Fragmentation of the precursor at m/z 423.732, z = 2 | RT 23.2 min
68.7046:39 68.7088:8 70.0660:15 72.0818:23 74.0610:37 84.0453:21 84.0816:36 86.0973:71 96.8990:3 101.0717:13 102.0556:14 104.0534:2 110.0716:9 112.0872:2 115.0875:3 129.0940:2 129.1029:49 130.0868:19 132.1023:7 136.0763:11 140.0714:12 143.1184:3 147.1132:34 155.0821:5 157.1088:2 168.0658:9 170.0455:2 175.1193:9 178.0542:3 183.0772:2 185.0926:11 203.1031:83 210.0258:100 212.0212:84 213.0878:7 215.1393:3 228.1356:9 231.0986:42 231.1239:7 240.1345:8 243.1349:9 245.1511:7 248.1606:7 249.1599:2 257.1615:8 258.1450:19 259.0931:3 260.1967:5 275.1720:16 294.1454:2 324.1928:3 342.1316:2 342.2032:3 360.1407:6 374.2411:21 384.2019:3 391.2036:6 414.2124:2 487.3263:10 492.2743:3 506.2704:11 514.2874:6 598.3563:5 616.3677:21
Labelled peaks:
72.0818  imm. V
74.0610  a1+
84.0453  imm. E-H2O
84.0816  imm. K-NH3
86.0973  imm. L/I
101.0717  imm. Q
102.0556  imm. E
129.1029  y1-H2O+
130.0868  y1-NH3+
147.1132  y1+
203.1031  a2+
213.0878  b2-H2O+
215.1393  internal EI-CO
228.1356  internal VQ
231.0986  b2+
243.1349  internal EI
257.1615  y2-H2O+
258.1450  y2-NH3+
259.0931  internal EE
275.1720  y2+
324.1928  internal EIV-H2O
342.1316  b3-H2O+
342.2032  internal EIV
360.1407  b3+
374.2411  y3+
487.3263  y4+
598.3563  y5-H2O+
616.3677  y5+
Match: TEEIVQK
Match confidence: 99%
Mods: none
Theoretical neutral mass: 845.4494 Da
Share of listed intensity explained: 58%
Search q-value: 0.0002
Source protein: Peroxisomal carnitine O-octanoyltransferase (Crot, Q9DC50)
Position in protein: 51-57
Observed mass: 845.449 Da

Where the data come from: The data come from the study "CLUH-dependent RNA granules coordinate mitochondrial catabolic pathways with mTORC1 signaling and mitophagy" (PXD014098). The sample was sourced from Mus musculus. The study asks how the mRNA-binding protein CLUH organises mitochondrial metabolism in liver cells in response to nutrients. Label-free proteomics compared primary hepatocytes from liver-specific Cluh knockout mice and wild-type littermates, under basal glucose-rich medium and after 2 h of HBSS starvation. Conditions of this sample: material: primary hepatocytes; genotype: liver-specific Cluh knockout. Proteolysis was carried out with trypsin. How were the spectra acquired? On Q Exactive, using HCD.